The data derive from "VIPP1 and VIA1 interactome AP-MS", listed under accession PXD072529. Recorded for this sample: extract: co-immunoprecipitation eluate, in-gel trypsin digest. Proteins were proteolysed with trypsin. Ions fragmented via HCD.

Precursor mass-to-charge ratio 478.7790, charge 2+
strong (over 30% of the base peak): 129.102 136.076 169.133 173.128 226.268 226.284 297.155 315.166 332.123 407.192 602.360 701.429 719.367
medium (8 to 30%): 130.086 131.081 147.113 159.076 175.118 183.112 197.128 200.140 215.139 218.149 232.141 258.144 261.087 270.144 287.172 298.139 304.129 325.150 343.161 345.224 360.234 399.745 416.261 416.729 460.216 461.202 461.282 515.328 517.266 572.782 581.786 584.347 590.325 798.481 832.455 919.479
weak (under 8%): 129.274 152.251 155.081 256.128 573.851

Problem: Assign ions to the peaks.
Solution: [(175.118, "y1"), (345.224, "y3"), (416.261, "y4"), (515.328, "y5"), (602.360, "y6"), (701.429, "y7"), (798.481, "y8"), (399.745, "y8²⁺"), (159.076, "b2"), (256.128, "b3"), (584.347, "y6-H2O"), (131.081, "a2"), (258.144, "int SVA")]

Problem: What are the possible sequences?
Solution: TGPVSVAVAR (prob. 0.99)